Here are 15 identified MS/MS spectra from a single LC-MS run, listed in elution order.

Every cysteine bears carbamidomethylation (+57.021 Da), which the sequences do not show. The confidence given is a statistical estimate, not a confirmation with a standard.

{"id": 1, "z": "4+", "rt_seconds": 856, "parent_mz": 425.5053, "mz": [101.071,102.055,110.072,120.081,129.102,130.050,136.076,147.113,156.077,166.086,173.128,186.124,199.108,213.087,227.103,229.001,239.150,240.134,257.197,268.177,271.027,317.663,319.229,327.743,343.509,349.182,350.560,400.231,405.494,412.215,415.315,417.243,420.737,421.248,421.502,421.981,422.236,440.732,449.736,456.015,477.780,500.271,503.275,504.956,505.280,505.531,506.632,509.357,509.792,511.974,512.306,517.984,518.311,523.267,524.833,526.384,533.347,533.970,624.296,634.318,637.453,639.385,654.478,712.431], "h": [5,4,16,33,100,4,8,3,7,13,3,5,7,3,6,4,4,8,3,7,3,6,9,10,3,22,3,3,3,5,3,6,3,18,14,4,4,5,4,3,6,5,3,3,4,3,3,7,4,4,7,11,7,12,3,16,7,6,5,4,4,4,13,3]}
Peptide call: KRIKKPEGKPDQKF, strong
Identified fragments: 101.07 [imm(Q)], 102.06 [imm(E)], 120.08 [imm(F)], 166.09 [y1], 268.18 [b2-NH3], 317.66 [y5++], 319.23 [b5-NH3++], 327.74 [b5++], 349.18 [y9+++], 421.25 [precursor-NH3++++], 421.50 [precursor-NH3++++ M+1], 422.24 [y3], 509.36 [b4-NH3], 511.97 [b13+++], 523.27 [y9++], 524.83 [b9-NH3++], 526.38 [b4], 533.35 [b9++], 624.30 [internal PEGKPD], 634.32 [y5], 637.45 [b5-NH3], 639.39 [b11++], 654.48 [b5]

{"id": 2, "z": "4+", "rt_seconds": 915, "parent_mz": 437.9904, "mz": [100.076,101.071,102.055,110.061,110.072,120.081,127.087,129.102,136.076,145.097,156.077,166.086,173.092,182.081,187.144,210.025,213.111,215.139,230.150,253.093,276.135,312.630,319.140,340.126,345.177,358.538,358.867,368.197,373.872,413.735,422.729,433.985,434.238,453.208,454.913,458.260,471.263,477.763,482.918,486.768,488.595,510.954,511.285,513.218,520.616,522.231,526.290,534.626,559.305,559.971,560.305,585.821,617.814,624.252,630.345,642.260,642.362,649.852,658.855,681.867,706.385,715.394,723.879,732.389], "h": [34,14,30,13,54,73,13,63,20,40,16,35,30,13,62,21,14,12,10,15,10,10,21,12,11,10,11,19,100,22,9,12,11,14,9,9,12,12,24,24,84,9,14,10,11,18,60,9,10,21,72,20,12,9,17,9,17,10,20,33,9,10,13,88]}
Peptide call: ATITKDQRAREGKQF, very strong
Identified fragments: 101.07 [imm(Q)], 102.06 [imm(E)], 120.08 [imm(F)], 145.10 [a2], 166.09 [y1], 173.09 [b2], 187.14 [internal TI-CO], 215.14 [internal TI], 230.15 [internal TK], 276.14 [y2-H2O], 345.18 [internal TKD], 373.87 [y9+++], 454.91 [y11+++], 458.26 [internal ITKD], 488.60 [y12+++], 526.29 [y13+++], 559.97 [y14+++], 560.31 [y9++], 617.81 [y10++], 630.35 [b6], 681.87 [y11++], 723.88 [y12-NH3++], 732.39 [y12++]

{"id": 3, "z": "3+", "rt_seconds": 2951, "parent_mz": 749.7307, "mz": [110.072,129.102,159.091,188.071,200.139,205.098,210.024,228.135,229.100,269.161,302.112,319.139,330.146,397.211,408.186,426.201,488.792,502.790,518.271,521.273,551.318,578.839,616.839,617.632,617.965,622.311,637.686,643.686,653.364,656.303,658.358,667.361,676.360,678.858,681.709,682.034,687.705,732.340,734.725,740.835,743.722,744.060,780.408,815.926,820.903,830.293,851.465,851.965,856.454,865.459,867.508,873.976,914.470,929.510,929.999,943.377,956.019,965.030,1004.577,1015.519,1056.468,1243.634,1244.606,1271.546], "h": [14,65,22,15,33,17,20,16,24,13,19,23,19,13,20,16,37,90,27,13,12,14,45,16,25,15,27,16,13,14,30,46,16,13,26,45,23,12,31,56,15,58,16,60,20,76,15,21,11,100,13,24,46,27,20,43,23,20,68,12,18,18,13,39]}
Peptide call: GAIVRQKNHPMTPEAVKANW, very strong
Identified fragments: 110.07 [imm(H)], 159.09 [imm(W)], 200.14 [internal KA], 205.10 [y1], 229.10 [internal PM], 302.11 [y2-NH3], 319.14 [y2], 330.15 [internal PMT], 397.21 [internal PEAV], 502.79 [b9++], 518.27 [y4], 551.32 [b10++], 616.84 [b11++], 622.31 [y11++], 658.36 [b12-H2O++], 667.36 [b12++], 743.72 [precursor-H2O+++], 744.06 [precursor-NH3+++], 780.41 [b14++], 815.93 [b15++], 856.45 [b16-H2O++], 865.46 [b16++], 867.51 [b8], 914.47 [y8], 929.51 [b17++], 956.02 [b18-H2O++], 965.03 [b18++], 1004.58 [b9], 1015.52 [y9]

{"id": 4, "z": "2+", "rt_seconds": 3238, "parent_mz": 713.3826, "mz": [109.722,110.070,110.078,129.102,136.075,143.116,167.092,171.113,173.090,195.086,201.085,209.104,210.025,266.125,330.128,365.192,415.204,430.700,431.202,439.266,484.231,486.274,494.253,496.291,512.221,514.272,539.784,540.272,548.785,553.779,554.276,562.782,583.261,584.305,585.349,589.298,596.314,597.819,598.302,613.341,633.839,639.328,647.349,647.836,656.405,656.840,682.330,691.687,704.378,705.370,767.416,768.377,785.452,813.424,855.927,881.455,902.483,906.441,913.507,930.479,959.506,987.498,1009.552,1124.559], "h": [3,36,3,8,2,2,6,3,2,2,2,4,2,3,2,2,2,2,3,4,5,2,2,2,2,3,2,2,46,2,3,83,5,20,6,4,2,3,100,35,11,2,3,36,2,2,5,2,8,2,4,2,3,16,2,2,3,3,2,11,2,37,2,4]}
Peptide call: NSGRVVPGYGHAVL, very strong
Identified fragments: 110.07 [imm(H)], 136.08 [imm(Y)], 143.12 [internal AV-CO], 167.09 [internal GH-CO], 171.11 [internal AV], 195.09 [internal GH], 209.10 [internal HA], 266.13 [internal GHA], 365.19 [internal GHAV], 415.20 [b4], 439.27 [y4], 486.27 [a5], 494.25 [b10++], 496.29 [y5], 512.22 [internal PGYGH], 514.27 [b5], 553.78 [b11-H2O++], 562.78 [b11++], 583.26 [internal PGYGHA], 585.35 [a6], 589.30 [b12-H2O++], 596.31 [b6-NH3], 598.30 [b12++], 613.34 [b6], 639.33 [b13-NH3++], 647.84 [b13++], 704.38 [precursor-H2O++], 767.42 [b8], 813.42 [y8], 902.48 [a9], 930.48 [b9], 959.51 [a10], 987.50 [b10], 1124.56 [b11]
Probably co-isolated: RVISSIEQKTSADGNEKKIEMVRAY (4+, m/z 713.88): 656.41 [b6], 785.45 [b7], 881.46 [y7], 913.51 [b8], 1009.55 [y8]

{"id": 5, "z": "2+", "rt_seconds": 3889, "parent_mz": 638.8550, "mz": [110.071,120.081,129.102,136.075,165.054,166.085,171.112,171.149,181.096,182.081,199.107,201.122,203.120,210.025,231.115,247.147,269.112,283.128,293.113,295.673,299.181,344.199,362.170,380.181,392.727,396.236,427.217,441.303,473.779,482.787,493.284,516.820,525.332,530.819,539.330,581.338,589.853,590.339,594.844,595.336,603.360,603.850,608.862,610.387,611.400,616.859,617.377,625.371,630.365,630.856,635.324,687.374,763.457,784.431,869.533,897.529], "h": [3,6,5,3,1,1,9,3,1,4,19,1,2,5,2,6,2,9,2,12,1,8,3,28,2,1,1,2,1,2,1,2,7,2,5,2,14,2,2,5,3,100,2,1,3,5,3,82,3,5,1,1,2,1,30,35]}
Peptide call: RAAPPPPPIPTY, very strong
Identified fragments: 136.08 [imm(Y)], 182.08 [y1], 283.13 [y2], 295.67 [b6++], 299.18 [b3], 344.20 [b7++], 362.17 [y3-H2O], 380.18 [y3], 392.73 [b8++], 396.24 [b4], 493.28 [b5], 590.34 [b6], 687.37 [y6], 869.53 [a9], 897.53 [b9]

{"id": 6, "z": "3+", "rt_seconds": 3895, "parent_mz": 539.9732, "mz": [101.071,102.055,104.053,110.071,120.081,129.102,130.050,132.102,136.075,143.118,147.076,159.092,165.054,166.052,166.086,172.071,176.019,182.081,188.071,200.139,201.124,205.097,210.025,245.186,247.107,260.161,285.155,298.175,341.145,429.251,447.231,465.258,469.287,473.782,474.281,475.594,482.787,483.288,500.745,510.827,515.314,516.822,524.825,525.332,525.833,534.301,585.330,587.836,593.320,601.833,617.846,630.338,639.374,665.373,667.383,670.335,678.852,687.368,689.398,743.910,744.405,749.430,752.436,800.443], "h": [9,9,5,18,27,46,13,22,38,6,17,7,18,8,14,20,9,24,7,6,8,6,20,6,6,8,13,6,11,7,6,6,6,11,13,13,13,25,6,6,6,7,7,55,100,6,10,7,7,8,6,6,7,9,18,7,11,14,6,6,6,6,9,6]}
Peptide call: NGIVHRDLKPENLL, very strong
Identified fragments: 102.06 [imm(E)], 110.07 [imm(H)], 132.10 [y1], 172.07 [b2], 245.19 [y2], 285.16 [b3], 534.30 [precursor-NH3+++], 617.85 [y10++], 667.38 [y11++], 678.85 [b12-NH3++], 687.37 [b12++], 743.91 [b13++], 744.41 [b13++ M+1], 752.44 [y13++]

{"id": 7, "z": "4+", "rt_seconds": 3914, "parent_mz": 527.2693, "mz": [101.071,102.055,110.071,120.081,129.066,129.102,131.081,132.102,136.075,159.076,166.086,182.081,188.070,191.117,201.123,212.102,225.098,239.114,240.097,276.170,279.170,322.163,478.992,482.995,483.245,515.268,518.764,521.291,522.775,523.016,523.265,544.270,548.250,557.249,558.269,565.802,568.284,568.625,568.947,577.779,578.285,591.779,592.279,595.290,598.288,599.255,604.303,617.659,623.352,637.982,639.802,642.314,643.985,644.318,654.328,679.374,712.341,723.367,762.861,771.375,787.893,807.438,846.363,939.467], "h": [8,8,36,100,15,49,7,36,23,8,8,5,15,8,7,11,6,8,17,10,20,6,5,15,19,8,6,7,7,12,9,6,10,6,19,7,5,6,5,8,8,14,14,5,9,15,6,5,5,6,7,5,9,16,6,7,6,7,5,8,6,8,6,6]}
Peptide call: QQFKESDLSHVQNKSAFL, strong
Identified fragments: 101.07 [a1], 102.06 [imm(E)], 110.07 [imm(H)], 120.08 [imm(F)], 131.08 [internal SA-CO], 132.10 [y1], 159.08 [internal SA], 201.12 [internal LS], 225.10 [internal SH], 239.11 [b2-H2O], 240.10 [b2-NH3], 276.17 [internal FK], 279.17 [y2], 322.16 [b5-H2O++], 515.27 [b4-NH3], 522.78 [precursor-H2O++++], 523.02 [precursor-NH3++++], 523.27 [precursor-NH3++++ M+1], 565.80 [y10++], 591.78 [b10-H2O++], 592.28 [b10-NH3++], 679.37 [y6], 723.37 [y13++], 762.86 [b13-NH3++], 771.38 [b13++], 787.89 [y14++], 807.44 [y7], 846.36 [b7-NH3]

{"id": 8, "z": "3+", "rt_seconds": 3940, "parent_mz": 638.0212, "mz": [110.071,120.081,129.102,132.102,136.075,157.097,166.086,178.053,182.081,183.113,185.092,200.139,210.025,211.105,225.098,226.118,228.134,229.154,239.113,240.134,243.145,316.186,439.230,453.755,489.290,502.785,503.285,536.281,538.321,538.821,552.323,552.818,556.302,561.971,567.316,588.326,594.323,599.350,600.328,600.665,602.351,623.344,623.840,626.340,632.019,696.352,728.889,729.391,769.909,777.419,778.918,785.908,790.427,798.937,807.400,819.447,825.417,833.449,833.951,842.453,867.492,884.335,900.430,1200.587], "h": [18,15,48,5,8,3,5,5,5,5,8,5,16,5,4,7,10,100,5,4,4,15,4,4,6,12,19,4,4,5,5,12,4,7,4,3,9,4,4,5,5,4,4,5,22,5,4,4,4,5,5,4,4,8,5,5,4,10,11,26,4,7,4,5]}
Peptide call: LNKKDLFEEKITHSPL, strong
Identified fragments: 110.07 [imm(H)], 120.08 [imm(F)], 132.10 [y1], 157.10 [internal SP-CO], 185.09 [internal SP], 200.14 [a2], 211.11 [b2-NH3], 225.10 [internal HS], 228.13 [b2], 229.15 [y2], 239.11 [internal TH], 243.15 [internal NK], 316.19 [y3], 439.23 [internal ITHS], 453.76 [y8-H2O++], 536.28 [y5-H2O], 599.35 [b5], 600.33 [y15+++], 600.67 [y15+++ M+1], 623.34 [b10++], 623.84 [b10++ M+1], 632.02 [precursor-H2O+++], 769.91 [y13-H2O++], 778.92 [y13++], 790.43 [b13-NH3++], 798.94 [b13++], 833.45 [b14-H2O++], 833.95 [b14-H2O++ M+1], 842.45 [b14++]

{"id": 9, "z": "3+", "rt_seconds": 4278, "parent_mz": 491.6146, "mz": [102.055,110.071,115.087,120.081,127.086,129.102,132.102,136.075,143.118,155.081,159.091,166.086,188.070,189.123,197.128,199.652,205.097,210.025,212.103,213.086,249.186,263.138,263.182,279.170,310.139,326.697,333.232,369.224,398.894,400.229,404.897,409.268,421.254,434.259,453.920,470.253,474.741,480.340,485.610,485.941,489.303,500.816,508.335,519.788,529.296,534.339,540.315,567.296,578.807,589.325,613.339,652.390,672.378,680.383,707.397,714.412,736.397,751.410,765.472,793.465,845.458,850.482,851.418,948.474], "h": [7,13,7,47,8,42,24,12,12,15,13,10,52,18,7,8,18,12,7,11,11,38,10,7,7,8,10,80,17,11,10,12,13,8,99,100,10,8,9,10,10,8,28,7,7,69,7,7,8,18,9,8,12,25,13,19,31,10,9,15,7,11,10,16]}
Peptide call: RRLVPDSDVRFL, very strong
Identified fragments: 120.08 [imm(F)], 132.10 [y1], 197.13 [internal VP], 213.09 [internal PD], 263.18 [b4++], 279.17 [y2], 369.22 [b6++], 409.27 [b3-NH3], 470.25 [b8++], 474.74 [y8++], 485.61 [precursor-H2O+++], 485.94 [precursor-NH3+++], 508.34 [b4-NH3], 519.79 [b9++], 534.34 [y4], 589.33 [b10-NH3++], 736.40 [y6], 851.42 [y7], 948.47 [y8]

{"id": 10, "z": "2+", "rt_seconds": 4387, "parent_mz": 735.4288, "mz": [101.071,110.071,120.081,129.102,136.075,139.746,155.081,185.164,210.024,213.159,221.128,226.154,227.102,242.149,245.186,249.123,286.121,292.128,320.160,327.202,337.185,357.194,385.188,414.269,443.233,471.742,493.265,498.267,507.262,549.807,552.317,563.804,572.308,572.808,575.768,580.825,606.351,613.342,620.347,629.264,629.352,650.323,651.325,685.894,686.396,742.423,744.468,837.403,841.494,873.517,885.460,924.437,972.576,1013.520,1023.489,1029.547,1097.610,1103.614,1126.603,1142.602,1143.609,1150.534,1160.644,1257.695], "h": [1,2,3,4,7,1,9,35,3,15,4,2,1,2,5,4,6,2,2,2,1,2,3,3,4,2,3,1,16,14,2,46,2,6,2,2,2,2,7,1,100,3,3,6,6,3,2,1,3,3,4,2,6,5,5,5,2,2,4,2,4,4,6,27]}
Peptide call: VLPGMVERSKGAIL, very strong
Identified fragments: 155.08 [internal PG], 185.16 [a2], 213.16 [b2], 242.15 [internal GAI], 245.19 [y2], 286.12 [internal PGM], 385.19 [internal PGMV], 552.32 [y10++], 572.31 [y11-NH3++], 580.83 [y11++], 613.34 [b12++], 620.35 [y12-H2O++], 629.35 [y12++], 685.89 [y13++], 686.40 [y13++ M+1], 744.47 [y7], 873.52 [y8], 972.58 [y9], 1097.61 [b10], 1103.61 [y10], 1143.61 [y11-NH3], 1160.64 [y11], 1257.70 [y12]

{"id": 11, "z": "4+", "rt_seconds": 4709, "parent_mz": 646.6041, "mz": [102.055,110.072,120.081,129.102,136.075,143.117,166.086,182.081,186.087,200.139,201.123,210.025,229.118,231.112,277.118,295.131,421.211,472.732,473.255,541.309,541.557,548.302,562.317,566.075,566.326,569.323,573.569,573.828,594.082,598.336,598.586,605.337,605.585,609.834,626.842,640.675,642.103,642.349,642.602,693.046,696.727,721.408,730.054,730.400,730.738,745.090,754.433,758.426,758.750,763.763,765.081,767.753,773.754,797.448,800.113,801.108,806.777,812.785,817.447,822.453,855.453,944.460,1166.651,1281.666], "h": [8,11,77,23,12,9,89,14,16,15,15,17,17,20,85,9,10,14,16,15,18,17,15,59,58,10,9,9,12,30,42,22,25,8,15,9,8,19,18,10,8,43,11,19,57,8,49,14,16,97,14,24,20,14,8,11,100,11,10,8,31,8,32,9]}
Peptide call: GQVERAVVIVDDRGRPSGKGIVEF, strong
Identified fragments: 102.06 [imm(E)], 120.08 [imm(F)], 166.09 [y1], 186.09 [b2], 201.12 [internal VE-CO], 229.12 [internal VE], 277.12 [y2-H2O], 295.13 [y2], 473.26 [y13+++], 642.10 [precursor-H2O++++], 642.35 [precursor-NH3++++], 642.60 [precursor-NH3++++ M+1], 693.05 [b20+++], 730.74 [b21+++], 763.76 [b22+++], 800.11 [y22+++], 806.78 [b23+++], 817.45 [b15-NH3++], 822.45 [b8-NH3], 1166.65 [b11]

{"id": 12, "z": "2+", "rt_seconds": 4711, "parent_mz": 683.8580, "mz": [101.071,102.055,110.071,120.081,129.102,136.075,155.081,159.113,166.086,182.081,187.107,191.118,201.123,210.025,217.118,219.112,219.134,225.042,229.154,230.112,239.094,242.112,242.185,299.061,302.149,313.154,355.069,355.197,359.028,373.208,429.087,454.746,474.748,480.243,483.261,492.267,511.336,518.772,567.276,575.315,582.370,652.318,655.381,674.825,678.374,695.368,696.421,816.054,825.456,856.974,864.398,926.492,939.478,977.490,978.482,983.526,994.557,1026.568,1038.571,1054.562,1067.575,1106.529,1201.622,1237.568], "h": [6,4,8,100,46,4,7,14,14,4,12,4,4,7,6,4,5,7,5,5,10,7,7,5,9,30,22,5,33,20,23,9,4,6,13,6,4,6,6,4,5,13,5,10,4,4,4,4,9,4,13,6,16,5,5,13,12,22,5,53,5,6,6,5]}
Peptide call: IARAVANETGAFF, very strong
Identified fragments: 102.06 [imm(E)], 120.08 [imm(F)], 166.09 [y1], 230.11 [internal TGA], 313.15 [y2], 454.75 [b9-H2O++], 483.26 [b10-H2O++], 492.27 [b10++], 511.34 [b5], 582.37 [b6], 696.42 [b7], 825.46 [b8], 983.53 [b10], 1026.57 [a11], 1054.56 [b11], 1201.62 [b12]

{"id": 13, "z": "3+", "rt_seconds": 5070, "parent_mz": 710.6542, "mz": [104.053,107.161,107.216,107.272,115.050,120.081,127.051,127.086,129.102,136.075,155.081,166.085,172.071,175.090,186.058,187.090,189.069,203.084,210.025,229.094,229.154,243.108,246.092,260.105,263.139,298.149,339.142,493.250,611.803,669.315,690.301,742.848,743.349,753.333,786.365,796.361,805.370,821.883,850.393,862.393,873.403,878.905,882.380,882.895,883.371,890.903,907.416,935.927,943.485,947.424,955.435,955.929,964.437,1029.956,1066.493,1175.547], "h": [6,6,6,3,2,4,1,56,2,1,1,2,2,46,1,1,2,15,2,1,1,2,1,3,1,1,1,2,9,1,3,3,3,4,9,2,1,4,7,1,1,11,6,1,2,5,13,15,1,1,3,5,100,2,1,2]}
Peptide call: AMGGGGGASFDRAIEMERGNF, very strong
Identified fragments: 104.05 [imm(M)], 115.05 [internal GG], 120.08 [imm(F)], 166.09 [y1], 172.07 [internal GN], 175.09 [a2], 189.07 [internal MG], 203.08 [b2], 229.09 [internal GGGG], 243.11 [internal GGGA], 246.09 [internal MGG], 260.11 [b3], 493.25 [y4], 611.80 [y10++], 669.32 [y11++], 742.85 [y12++], 743.35 [y12++ M+1], 753.33 [y6], 786.37 [y13++], 821.88 [y14++], 850.39 [y15++], 878.91 [y16++], 882.38 [y7], 907.42 [y17++], 935.93 [y18++], 955.44 [y19-H2O++], 955.93 [y19-NH3++], 964.44 [y19++], 1029.96 [y20++], 1066.49 [y9]

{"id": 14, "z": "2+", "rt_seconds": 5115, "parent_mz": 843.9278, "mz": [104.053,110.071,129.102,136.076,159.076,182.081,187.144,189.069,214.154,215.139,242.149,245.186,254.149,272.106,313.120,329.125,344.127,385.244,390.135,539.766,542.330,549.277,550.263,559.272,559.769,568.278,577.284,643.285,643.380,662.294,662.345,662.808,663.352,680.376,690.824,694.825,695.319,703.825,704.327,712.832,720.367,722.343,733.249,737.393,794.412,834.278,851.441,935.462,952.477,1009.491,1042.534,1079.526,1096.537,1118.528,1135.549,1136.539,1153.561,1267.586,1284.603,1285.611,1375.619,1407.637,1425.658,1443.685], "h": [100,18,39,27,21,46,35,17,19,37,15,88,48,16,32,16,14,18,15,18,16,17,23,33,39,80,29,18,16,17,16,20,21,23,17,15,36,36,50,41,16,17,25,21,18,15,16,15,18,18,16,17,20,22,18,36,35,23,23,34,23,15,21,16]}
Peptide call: QLTHSLGGGTGSGMGTLL, very strong
Identified fragments: 104.05 [imm(M)], 110.07 [imm(H)], 159.08 [internal GT], 187.14 [internal LT-CO], 189.07 [internal GM], 214.15 [a2], 215.14 [internal LT], 242.15 [b2], 245.19 [y2], 385.24 [y4-H2O], 539.77 [b12-H2O++], 549.28 [b5-H2O], 550.26 [b5-NH3], 568.28 [b13-H2O++], 577.28 [b13++], 662.81 [b15-NH3++], 663.35 [b6-NH3], 680.38 [b6], 712.83 [b16-H2O++], 720.37 [b7-NH3], 737.39 [b7], 794.41 [b8], 851.44 [b9], 935.46 [b10-NH3], 952.48 [b10], 1009.49 [b11], 1079.53 [b12-NH3], 1096.54 [b12], 1135.55 [b13-H2O], 1136.54 [b13-NH3], 1153.56 [b13], 1267.59 [b14-NH3], 1284.60 [b14], 1285.61 [b14 M+1], 1425.66 [b16-NH3]

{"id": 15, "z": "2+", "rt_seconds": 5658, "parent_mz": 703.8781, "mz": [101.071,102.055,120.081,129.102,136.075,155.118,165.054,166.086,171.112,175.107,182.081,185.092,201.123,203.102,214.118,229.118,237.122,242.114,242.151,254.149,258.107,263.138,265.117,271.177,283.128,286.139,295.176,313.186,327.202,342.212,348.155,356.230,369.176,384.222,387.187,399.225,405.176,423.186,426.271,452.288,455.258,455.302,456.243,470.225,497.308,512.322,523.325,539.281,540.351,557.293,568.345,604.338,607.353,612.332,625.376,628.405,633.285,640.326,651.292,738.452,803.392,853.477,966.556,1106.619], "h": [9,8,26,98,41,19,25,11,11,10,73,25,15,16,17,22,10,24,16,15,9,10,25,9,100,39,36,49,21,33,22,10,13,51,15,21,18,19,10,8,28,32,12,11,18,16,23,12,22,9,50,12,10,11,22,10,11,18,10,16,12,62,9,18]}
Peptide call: [Acetyl]-AKAAAIGIDLGTTY, very strong
Identified fragments: 136.08 [imm(Y)], 171.11 [internal IG], 175.11 [internal TT-CO], 182.08 [y1], 185.09 [internal TT-H2O], 201.12 [internal ID-CO], 203.10 [internal TT], 214.12 [internal AAA], 229.12 [internal ID], 242.15 [b2], 265.12 [y2-H2O], 271.18 [internal KAA], 283.13 [y2], 286.14 [internal GID], 295.18 [b3-H2O], 313.19 [b3], 327.20 [internal AAAI], 342.21 [internal KAAA], 356.23 [a4], 384.22 [b4], 387.19 [internal DLGT], 399.23 [internal IGID], 423.19 [y4-H2O], 455.26 [b5], 540.35 [a6], 568.35 [b6], 604.34 [b13-H2O++], 607.35 [b7-H2O], 625.38 [b7], 651.29 [y6-H2O], 738.45 [b8], 853.48 [b9], 966.56 [b10], 1106.62 [b12-H2O]

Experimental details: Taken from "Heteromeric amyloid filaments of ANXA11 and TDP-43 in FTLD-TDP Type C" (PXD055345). In terms of species, the sample is from Homo sapiens. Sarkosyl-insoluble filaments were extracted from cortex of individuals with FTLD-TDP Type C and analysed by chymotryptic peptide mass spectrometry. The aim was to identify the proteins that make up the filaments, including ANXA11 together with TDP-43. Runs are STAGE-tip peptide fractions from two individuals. Conditions of this sample: material: prefrontal cortex, sarkosyl-insoluble filament extract; clinical group: FTLD-TDP type C; extract: sarkosyl-insoluble, chymotrypsin digest; fraction: 4. Protein cleavage by chymotrypsin. Which instrument and fragmentation? Q Exactive Plus and HCD.